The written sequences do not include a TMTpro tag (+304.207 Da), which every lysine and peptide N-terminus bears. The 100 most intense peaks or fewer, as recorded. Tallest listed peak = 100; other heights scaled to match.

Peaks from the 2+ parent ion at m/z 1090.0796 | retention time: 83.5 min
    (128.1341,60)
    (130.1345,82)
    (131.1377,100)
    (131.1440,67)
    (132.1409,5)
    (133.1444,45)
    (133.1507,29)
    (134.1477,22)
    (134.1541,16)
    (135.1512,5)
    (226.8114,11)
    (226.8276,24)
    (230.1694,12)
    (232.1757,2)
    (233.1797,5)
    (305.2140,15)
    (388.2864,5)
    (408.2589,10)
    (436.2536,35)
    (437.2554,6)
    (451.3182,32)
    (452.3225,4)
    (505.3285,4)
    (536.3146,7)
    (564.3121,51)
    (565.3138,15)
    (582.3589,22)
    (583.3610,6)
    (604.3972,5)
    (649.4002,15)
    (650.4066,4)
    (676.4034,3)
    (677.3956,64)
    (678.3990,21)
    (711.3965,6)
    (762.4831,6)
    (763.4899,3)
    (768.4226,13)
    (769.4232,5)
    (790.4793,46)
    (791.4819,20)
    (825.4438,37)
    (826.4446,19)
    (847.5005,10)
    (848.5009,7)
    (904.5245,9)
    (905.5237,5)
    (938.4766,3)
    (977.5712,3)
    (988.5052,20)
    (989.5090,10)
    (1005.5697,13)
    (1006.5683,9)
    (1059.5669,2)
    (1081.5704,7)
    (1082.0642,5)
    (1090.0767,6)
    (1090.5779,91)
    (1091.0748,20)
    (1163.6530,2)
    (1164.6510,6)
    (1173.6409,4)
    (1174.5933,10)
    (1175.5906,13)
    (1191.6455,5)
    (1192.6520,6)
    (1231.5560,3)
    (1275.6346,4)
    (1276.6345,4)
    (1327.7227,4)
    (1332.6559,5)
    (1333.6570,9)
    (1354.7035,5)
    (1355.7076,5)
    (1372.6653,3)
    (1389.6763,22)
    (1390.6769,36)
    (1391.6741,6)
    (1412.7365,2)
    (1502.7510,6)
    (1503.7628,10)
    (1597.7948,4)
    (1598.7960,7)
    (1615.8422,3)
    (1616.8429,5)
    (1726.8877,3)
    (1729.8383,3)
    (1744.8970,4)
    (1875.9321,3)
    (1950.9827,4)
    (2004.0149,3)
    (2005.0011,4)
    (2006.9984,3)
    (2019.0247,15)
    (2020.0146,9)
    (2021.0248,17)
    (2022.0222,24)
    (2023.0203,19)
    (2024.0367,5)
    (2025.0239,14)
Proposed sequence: MQLIGGTWYGGEMK (0.99)
Mods: only the fixed ones
Molecular formula: C86[13C]14H157N19[15N]4O26S2
Calculated mass: 2178.1463 Da
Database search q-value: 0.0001
Observed mass: 2178.145 Da
Annotation:
131.1377 → reporter
130.1345 → reporter
131.1440 → reporter
677.3956 → b3
128.1341 → reporter
564.3121 → b2
790.4793 → b4
133.1444 → reporter
825.4438 → y5
1390.6769 → y10 13C
436.2536 → b1
451.3182 → y1
133.1507 → reporter
582.3589 → y2
134.1477 → reporter
1389.6763 → y10
678.3990 → b3 13C
988.5052 → y6
791.4819 → b4 13C
826.4446 → y5 13C
134.1541 → reporter
305.2140 → tag ion
565.3138 → b2 13C
649.4002 → a3
1175.5906 → y7 13C
768.4226 → y4
1005.5697 → b7
989.5090 → y6 13C
1174.5933 → y7
1503.7628 → y11 13C
408.2589 → a1
847.5005 → b5
904.5245 → b6
1006.5683 → b7 13C
1081.5704 → p-17(2+)
536.3146 → a2
848.5009 → b5 13C
1598.7960 → b12 13C
762.4831 → a4
1502.7510 → y11
1090.0767 → p(2+)
437.2554 → b1 13C
1391.6741 → y10 13C2
1192.6520 → b8 13C
583.3610 → y2 13C
711.3965 → y3
1191.6455 → b8
769.4232 → y4 13C
905.5237 → b6 13C
132.1409 → reporter
1082.0642 → p-17(2+) 13C
1354.7035 → b9
1355.7076 → b9 13C
135.1512 → reporter
1616.8429 → y12 13C
1332.6559 → y9
1276.6345 → y8 13C
650.4066 → a3 13C
1597.7948 → b12
1173.6409 → b8-18
452.3225 → y1 13C
1275.6346 → y8
763.4899 → a4 13C
1726.8877 → y13-17
1615.8422 → y12
977.5712 → a7
1163.6530 → a8

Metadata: Proteins were digested with trypsin. The instrument used was Orbitrap Fusion Lumos.